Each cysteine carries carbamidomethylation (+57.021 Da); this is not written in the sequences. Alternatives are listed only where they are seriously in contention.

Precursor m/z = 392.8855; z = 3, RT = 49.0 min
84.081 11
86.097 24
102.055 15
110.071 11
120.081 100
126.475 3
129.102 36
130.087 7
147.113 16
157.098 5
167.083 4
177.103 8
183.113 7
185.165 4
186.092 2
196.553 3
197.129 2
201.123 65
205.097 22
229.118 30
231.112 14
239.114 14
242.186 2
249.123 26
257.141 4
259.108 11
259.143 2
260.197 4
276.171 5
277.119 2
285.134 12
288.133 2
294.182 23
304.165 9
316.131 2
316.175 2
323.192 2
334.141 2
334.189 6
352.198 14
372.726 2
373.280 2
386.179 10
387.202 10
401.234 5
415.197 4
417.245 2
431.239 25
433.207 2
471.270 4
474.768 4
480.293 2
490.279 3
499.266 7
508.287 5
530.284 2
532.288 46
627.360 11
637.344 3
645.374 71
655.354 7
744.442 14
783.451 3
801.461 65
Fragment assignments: 147.113 -> y1, 294.182 -> y2, 431.239 -> y3, 532.288 -> y4, 645.374 -> y5, 323.192 -> y5^2+, 744.442 -> y6, 372.726 -> y6^2+, 801.461 -> y7, 401.234 -> y7^2+, 474.768 -> y8^2+, 229.118 -> b2, 433.207 -> b4, 129.102 -> y1-18, 130.087 -> y1-17, 276.171 -> y2-18, 783.451 -> y7-18, 530.284 -> y9-18^2+, 415.197 -> b4-18, 201.123 -> a2, 157.098 -> int GV, 177.103 -> int FG-28, 205.097 -> int FG, 239.114 -> int TH, 249.123 -> int EF-28, 257.141 -> int HF-28, 259.108 -> int EF-18, 277.119 -> int EF, 285.134 -> int HF, 304.165 -> int FGV, 316.131 -> int EFG-18, 334.141 -> int EFG, 334.189 -> int LTH-18, 352.198 -> int LTH, 386.179 -> int THF, 499.266 -> int LTHF, 84.081 -> imm K-17, 86.097 -> imm L/I, 102.055 -> imm E, 110.071 -> imm H, 120.081 -> imm F
Top hit: VEFGVLTHFK, 0.99
Mods: none
Error: +0.7 ppm
Explained intensity: 88%
Cleavages seen: 8 of 9
Taxon: Sordaria macrospora
Order taken from the database: V1-E2

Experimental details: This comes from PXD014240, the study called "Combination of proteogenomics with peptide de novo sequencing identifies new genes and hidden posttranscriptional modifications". Sample: Sordaria macrospora. Conditions of this sample: strain: R19027 (wild type); genotype: wild type; genome: PRJNA391581; material: mycelium; time: 7 days; medium: BMM liquid medium; method: trypsin digestion, pH 8. The digestion used trypsin.